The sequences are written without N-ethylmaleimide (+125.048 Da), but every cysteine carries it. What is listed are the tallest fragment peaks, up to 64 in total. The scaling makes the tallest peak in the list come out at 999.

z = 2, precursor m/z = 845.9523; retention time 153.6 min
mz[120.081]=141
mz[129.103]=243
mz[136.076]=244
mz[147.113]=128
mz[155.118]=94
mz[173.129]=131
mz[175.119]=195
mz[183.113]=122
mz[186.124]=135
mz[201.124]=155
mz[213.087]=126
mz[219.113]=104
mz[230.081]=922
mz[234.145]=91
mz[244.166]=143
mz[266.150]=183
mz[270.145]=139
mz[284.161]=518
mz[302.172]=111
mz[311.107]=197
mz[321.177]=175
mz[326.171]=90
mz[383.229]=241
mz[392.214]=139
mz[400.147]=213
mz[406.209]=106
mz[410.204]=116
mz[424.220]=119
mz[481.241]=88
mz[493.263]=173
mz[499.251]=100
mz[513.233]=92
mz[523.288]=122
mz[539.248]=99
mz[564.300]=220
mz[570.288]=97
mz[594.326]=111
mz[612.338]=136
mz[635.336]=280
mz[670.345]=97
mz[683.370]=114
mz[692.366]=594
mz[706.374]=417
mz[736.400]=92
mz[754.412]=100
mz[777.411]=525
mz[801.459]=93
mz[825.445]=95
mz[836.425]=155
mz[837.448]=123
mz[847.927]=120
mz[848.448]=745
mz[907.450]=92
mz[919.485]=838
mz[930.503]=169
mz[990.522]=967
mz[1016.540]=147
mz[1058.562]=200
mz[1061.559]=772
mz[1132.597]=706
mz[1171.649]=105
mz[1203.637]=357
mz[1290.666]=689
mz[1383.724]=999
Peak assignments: y(1) +K = 147.11, y(2) +S = 234.15, y(3) +S = 321.18, y(4) +A = 392.21, y(5) +T = 493.26, y(6) +A = 564.30, y(7) +A = 635.34, y(8) +A = 706.37, y(9) +A = 777.41, y(10) +A = 848.45, y(11) +A = 919.49, y(12) +A = 990.52, y(13) +A = 1061.56, y(14) +A = 1132.60, y(15) +A = 1203.64, y(16) +S = 1290.67, b(2) +LS = 201.12, b(3) +T = 302.17, y(1)-H2O = 129.10, b(2)-H2O = 183.11, b(3)-H2O = 284.16, b(4)-H2O = 383.23, b(7)-H2O = 612.34, b(8)-H2O = 683.37, b(9)-H2O = 754.41, b(10)-H2O = 825.45, a(2) = 173.13
Proposed peptides: {"LSTVSAAAAAAAAAATASSK": 0.99}
Theoretical neutral mass: 1689.8897 Da
Intensity explained: 57%
Bonds covered: 18 of 19
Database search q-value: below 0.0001
Protein's organism: Drosophila melanogaster

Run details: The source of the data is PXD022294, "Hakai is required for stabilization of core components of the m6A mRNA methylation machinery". The biological source of the sample is Drosophila melanogaster. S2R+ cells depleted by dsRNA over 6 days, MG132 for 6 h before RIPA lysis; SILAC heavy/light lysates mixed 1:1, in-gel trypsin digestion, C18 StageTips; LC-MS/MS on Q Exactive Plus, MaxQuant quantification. Conditions of this sample: strain: S2R+; material: cells; genotype: control knockdown (lacZ dsRNA). Enzyme: trypsin. For these measurements the instrument was Q Exactive Plus and fragmentation was done by HCD.